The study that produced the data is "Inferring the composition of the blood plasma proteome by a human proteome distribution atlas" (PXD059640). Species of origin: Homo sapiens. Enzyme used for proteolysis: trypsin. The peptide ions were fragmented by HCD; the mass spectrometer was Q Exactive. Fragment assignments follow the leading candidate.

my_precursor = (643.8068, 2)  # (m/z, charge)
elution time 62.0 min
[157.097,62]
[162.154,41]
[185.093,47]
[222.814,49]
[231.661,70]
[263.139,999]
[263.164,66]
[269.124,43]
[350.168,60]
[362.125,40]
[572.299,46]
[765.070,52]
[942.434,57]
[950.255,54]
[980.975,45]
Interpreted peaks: 157.097 -> internal SP-CO, 185.093 -> internal SP, 263.139 -> y2, 350.168 -> y3, 572.299 -> b5
First choice: KVETNM[Oxidation]AFSPF
Match probability: 0.65